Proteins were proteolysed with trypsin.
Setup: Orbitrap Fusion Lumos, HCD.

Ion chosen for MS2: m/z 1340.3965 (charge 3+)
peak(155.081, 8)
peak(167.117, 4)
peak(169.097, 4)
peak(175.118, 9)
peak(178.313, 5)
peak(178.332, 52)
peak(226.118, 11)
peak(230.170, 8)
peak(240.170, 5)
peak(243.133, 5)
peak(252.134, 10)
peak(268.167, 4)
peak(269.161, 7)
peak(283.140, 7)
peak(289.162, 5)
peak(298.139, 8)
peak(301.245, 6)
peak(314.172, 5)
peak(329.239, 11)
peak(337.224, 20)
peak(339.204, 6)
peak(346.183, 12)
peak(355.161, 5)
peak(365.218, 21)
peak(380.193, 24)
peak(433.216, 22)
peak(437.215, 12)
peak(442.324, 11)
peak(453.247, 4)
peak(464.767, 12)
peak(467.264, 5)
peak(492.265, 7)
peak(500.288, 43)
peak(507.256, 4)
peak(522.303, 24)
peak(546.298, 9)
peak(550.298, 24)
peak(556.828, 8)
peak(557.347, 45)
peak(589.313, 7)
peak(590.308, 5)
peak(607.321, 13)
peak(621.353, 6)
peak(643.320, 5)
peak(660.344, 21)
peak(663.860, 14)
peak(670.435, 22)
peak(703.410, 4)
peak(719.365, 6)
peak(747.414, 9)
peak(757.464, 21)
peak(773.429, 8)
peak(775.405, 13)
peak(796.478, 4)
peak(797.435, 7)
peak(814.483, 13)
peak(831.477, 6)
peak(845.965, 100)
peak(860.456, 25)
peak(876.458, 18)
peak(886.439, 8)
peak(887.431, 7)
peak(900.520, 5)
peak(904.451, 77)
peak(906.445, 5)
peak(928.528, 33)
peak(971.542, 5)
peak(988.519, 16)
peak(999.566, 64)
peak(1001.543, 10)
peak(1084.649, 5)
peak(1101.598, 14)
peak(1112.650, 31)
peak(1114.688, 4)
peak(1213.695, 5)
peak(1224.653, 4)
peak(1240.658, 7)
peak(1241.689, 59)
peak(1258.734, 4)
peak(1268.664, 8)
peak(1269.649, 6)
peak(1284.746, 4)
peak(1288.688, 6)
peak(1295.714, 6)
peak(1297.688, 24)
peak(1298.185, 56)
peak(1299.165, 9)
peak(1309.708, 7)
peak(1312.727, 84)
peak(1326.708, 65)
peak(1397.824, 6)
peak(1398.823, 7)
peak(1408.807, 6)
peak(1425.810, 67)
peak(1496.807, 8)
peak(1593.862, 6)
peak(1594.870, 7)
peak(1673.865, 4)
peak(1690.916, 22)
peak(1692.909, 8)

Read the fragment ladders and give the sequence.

Precursor neutral mass is 4018.168 Da (m/z 1340.3965, charge state 3+).

For the y series, read from the C-terminus and start from water plus a proton (19.018):
y1 175.118: +156.100 = R
y2 289.162: +114.044 = N
y3 346.183: +57.021 = G
y4 433.216: +87.033 = S
y5 546.298: +113.082 = L/I
y6 660.344: +114.046 = N
y7 773.429: +113.085 = L/I
y8 860.456: +87.027 = S
y9 988.519: +128.063 = Q
y10 1101.598: +113.079 = L/I
y12 1326.708: +225.110 = tentatively P + Q, order unknown
y14 1496.807: +170.099 = tentatively A + V, or G + L/I, order unknown
y15 1593.862: +97.055 = P
y16 1690.916: +97.054 = P
Delta (MH+ - last y): 2328.26 = unidentified residues

b ions, from the N-terminus, starting at a proton (1.007):
b1 329.239: +328.232 = V with the terminal +229.16
b2 442.324: +113.085 = L/I
b3 557.347: +115.023 = D
b4 670.435: +113.088 = L/I
b5 757.464: +87.029 = S
b6 814.483: +57.019 = G
b7 928.528: +114.045 = N
b8 999.566: +71.038 = A
b9 1112.650: +113.084 = L/I
b10 1241.689: +129.039 = E
b11 1312.727: +71.038 = A
b12 1425.810: +113.083 = L/I

The complement of y 1690.916 lies 903.46 from b 1425.810: unidentified residues

From these steps alone: [TMT6plex]-VLDLSGNALEAL<gap 903.46>PP<gap 170.099><gap 225.110>LQSLNLSGNR. Leu and Ile weigh the same, so both are written L.

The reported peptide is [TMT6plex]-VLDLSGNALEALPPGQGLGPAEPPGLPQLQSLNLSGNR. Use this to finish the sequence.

PPGQGLGPAE weighs 903.445, for the gap of 903.46.
GL weighs 170.106, for the gap of 170.099.
PQ weighs 225.111, for the gap of 225.110.
Calculated mass 4018.169 Da; observed 4018.168 Da.

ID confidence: 0.99
Marked peaks:
  175.118 y1
  289.162 y2
  346.183 y3
  433.216 y4
  546.298 y5
  660.344 y6
  773.429 y7
  860.456 y8
  988.519 y9
  1101.598 y10
  1326.708 y12
  663.860 y12^2+
  1496.807 y14
  1593.862 y15
  797.435 y15^2+
  1690.916 y16
  845.965 y16^2+
  1297.688 y26^2+
  329.239 b1
  442.324 b2
  557.347 b3
  670.435 b4
  757.464 b5
  814.483 b6
  928.528 b7
  999.566 b8
  1112.650 b9
  1241.689 b10
  1312.727 b11
  1425.810 b12
  643.320 y6-NH3
  1240.658 y25-NH3^2+
  1288.688 y26-H2O^2+
  796.478 b6-H2O
  1224.653 b10-NH3
  1295.714 b11-NH3
  301.245 a1
  1084.649 a9
  1213.695 a10
  1397.824 a12
  155.081 internal PG
  169.097 internal PA
  226.118 internal PQ
  243.133 internal LE
  252.134 internal PPG
  268.167 internal LGP
  283.140 internal PGQ
  298.139 internal PAE
  314.172 internal ALE
  339.204 internal LPQ
  355.161 internal GPAE
  365.218 internal LPPG
  380.193 internal PPGQ
  437.215 internal PPGQG
  453.247 internal PGQGL
  467.264 internal PQLQ
  550.298 internal PPGQGL
  230.170 intact tag
  1298.185 y26^2+ M+1
  1398.823 a12 M+1
  1594.870 y15 M+1